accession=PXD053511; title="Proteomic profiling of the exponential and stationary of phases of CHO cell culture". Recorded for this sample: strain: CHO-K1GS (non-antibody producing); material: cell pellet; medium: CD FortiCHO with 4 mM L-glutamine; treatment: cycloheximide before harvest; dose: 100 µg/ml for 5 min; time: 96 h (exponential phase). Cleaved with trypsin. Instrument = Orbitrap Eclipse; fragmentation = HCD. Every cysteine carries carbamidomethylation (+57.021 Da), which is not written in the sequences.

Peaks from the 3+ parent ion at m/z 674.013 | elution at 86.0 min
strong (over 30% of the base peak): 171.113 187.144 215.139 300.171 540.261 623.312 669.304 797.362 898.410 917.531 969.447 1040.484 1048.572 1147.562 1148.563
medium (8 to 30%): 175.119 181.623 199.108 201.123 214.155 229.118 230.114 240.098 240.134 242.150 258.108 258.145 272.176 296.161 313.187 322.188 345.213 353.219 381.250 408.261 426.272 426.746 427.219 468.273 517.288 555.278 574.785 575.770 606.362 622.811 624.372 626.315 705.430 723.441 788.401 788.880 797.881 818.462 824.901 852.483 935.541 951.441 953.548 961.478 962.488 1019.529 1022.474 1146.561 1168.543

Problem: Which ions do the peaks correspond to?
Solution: {"175.12": "y1", "322.19": "y2", "540.26": "y4", "669.30": "y5", "797.36": "y6", "898.41": "y7", "969.45": "y8", "1040.48": "y9", "1168.54": "y10", "797.88": "y14^2+", "242.15": "b2", "313.19": "b3", "426.27": "b4", "624.37": "b6", "723.44": "b7", "852.48": "b8", "951.44": "y8-H2O", "1022.47": "y9-H2O", "575.77": "y10-H2O^2+", "788.88": "y14-H2O^2+", "296.16": "b3-NH3", "408.26": "b4-H2O", "606.36": "b6-H2O", "705.43": "b7-H2O", "214.16": "a2", "171.11": "internal PT-CO", "199.11": "internal PT", "201.12": "internal TV", "229.12": "internal VE", "230.11": "internal TQ", "240.10": "internal EQ-H2O", "258.11": "internal EQ", "427.22": "internal PTVE", "555.28": "internal PTVEQ", "626.32": "internal PTVEQA"}

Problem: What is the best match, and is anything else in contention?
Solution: QLALPTVEQAATQESMFR
P(correct): 99%
Alternatives: none

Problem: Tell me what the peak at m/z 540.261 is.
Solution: m/z 540.261 is assigned as y4, that is, the last 4 residues (SMFR), charge 1+.

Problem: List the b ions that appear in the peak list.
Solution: b2, b3, b4, b6, b7 and b8.

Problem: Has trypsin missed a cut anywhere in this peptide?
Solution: Missed cleavages: none.

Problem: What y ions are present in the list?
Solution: y1, y2, y4, y5, y6, y7, y8, y9, y10 and y14.